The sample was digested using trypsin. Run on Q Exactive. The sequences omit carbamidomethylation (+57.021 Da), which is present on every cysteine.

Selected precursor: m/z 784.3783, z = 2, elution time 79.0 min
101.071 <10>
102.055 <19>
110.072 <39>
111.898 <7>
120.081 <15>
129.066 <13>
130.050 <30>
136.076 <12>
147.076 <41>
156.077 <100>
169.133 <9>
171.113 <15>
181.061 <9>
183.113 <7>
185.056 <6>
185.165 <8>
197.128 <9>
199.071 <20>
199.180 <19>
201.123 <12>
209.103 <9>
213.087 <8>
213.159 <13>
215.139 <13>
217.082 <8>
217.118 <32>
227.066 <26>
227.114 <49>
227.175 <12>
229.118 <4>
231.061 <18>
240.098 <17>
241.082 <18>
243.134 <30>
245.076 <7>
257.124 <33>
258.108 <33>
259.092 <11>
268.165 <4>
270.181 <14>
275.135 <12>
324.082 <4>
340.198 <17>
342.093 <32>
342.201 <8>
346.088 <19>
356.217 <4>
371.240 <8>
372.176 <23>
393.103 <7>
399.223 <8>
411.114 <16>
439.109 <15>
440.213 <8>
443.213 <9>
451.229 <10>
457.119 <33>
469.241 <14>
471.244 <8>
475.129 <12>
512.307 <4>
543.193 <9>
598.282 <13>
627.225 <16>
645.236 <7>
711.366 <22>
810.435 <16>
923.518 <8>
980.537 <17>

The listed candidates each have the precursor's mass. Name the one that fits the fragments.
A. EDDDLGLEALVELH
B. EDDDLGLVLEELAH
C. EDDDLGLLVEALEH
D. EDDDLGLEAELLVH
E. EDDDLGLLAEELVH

B. Matched b and y ions per candidate: 7 for A, 12 for B, 9 for C, 7 for D and 7 for E.

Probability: 0.99
Peak identities:
156.077 → y1
227.114 → y2
340.198 → y3
469.241 → y4
598.282 → y5
711.366 → y6
810.435 → y7
923.518 → y8
980.537 → y9
245.076 → b2
475.129 → b4
645.236 → b6
209.103 → y2-H2O
451.229 → y4-H2O
227.066 → b2-H2O
342.093 → b3-H2O
457.119 → b4-H2O
627.225 → b6-H2O
102.055 → a1
217.082 → a2
171.113 → internal-LG
185.165 → internal-LV-CO
201.123 → internal-DL-CO
213.159 → internal-LV
215.139 → internal-LE-CO
229.118 → internal-DL
231.061 → internal-DD
241.082 → internal-EE-H2O
243.134 → internal-LE
259.092 → internal-EE
270.181 → internal-GLV
342.201 → internal-VLE
346.088 → internal-DDD
372.176 → internal-LEE
399.223 → internal-DLGL
443.213 → internal-EELA
471.244 → internal-VLEE
110.072 → immonium H